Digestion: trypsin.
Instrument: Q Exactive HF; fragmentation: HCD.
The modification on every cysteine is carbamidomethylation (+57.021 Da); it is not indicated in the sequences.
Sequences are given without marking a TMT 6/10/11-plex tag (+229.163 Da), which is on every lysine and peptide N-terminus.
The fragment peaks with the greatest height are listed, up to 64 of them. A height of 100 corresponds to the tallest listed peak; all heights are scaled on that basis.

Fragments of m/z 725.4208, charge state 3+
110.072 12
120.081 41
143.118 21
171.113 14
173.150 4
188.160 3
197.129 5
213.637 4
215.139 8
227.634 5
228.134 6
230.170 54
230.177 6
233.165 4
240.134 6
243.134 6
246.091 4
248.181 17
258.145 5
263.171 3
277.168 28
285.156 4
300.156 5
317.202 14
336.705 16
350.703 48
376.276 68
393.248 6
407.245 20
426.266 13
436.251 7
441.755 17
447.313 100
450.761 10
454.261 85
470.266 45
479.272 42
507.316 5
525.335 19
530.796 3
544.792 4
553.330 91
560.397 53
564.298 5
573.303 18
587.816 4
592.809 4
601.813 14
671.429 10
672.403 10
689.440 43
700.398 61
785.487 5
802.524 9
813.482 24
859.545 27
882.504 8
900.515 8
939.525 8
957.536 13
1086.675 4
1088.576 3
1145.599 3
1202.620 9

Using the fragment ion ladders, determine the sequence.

The precursor ion (m/z 725.4208, charge 3+) has a neutral mass of 2173.241 Da.

From the C-terminus, the y series, with water plus one proton (19.018) as its origin:
y1 376.276: +357.258 = K(+229.16)
y2 447.313: +71.037 = A
y3 560.397: +113.084 = L/I
y4 689.440: +129.043 = E
y5 802.524: +113.084 = L/I
y6 859.545: +57.021 = G
y 1086.675: +227.130 = tentatively A + R, or L/I + N, or Q + V, order unknown
Beyond the last y ion, up to the whole peptide (MH+): 1087.57 = a gap (residues unknown)

From the N-terminus, the b series, with one proton (1.007) as its origin:
b1 317.202: +316.195 = S with the terminal +229.16
b2 454.261: +137.059 = H
b3 553.330: +99.069 = V
b4 700.398: +147.068 = F
b5 813.482: +113.084 = L/I
b6 900.515: +87.033 = S
b7 957.536: +57.021 = G
b8 1088.576: +131.040 = M
b9 1145.599: +57.023 = G
b10 1202.620: +57.021 = G

Between the cleavages of b 1202.620 and y 859.545, by the precursor mass: 113.09 = L/I

Peptide: SHVFLSGMGGLGLEIAK | calculated mass: 2173.233 Da. These steps cannot tell L from I.

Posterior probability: 99%
Fragment assignments: 376.276 y1, 447.313 y2, 560.397 y3, 689.440 y4, 802.524 y5, 859.545 y6, 1086.675 y9, 317.202 b1, 454.261 b2, 227.634 b2 2+, 553.330 b3, 277.168 b3 2+, 700.398 b4, 350.703 b4 2+, 813.482 b5, 407.245 b5 2+, 900.515 b6, 450.761 b6 2+, 957.536 b7, 479.272 b7 2+, 1088.576 b8, 544.792 b8 2+, 1145.599 b9, 573.303 b9 2+, 1202.620 b10, 601.813 b10 2+, 671.429 y4-H2O, 393.248 y5-NH3 2+, 436.251 b2-H2O, 882.504 b6-H2O, 441.755 b6-H2O 2+, 939.525 b7-H2O, 470.266 b7-H2O 2+, 564.298 b9-H2O 2+, 592.809 b10-H2O 2+, 426.266 a2, 525.335 a3, 672.403 a4, 785.487 a5, 143.118 internal GL-CO, 171.113 internal GL, 215.139 internal LE-CO, 228.134 internal GGL, 240.134 internal LSG-H2O, 243.134 internal LE, 246.091 internal GMG, 258.145 internal LSG, 285.156 internal GGLG, 300.156 internal GLE, 110.072 imm(H), 120.081 imm(F), 230.170 cleaved tag